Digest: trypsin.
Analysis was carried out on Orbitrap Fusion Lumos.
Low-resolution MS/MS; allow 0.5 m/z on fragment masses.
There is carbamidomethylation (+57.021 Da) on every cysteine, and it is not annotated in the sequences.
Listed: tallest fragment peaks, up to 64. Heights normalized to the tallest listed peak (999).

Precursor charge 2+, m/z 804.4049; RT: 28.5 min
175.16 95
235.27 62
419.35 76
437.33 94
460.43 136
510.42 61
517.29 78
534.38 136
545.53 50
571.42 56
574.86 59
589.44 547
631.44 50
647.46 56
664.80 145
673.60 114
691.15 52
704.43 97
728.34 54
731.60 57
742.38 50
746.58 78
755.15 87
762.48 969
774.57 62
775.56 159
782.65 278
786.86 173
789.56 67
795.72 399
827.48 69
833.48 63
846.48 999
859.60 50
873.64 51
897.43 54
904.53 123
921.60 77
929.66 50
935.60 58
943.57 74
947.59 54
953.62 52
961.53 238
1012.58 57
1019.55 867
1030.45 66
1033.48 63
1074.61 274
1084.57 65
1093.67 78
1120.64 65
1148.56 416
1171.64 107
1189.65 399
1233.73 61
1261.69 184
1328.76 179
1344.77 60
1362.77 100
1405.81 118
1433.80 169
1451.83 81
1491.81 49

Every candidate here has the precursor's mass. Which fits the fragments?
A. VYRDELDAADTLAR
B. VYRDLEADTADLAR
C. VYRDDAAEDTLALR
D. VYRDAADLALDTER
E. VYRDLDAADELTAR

Result: E, VYRDLDAADELTAR.

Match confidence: 0.99
Assigned peaks: y1+ = 175.16, a2+ = 235.27, b3+ = 419.35, y4+ = 460.43, b4-NH3+ = 517.29, b4+ = 534.38, y5-H2O+ = 571.42, b10++ = 574.86, y5+ = 589.44, b5+ = 647.46, y12++ = 673.60, y6+ = 704.43, y13++ = 755.15, b6+ = 762.48, y7+ = 775.56, prec-H2O++ = 795.72, b7+ = 833.48, y8+ = 846.48, b8+ = 904.53, y9-H2O+ = 943.57, y9+ = 961.53, b9+ = 1019.55, y10+ = 1074.61, a10+ = 1120.64, b10+ = 1148.56, y11-H2O+ = 1171.64, y11+ = 1189.65, a11+ = 1233.73, b11+ = 1261.69, y12-NH3+ = 1328.76, b12-H2O+ = 1344.77, b12+ = 1362.77, a13+ = 1405.81, b13+ = 1433.80, y13-NH3+ = 1491.81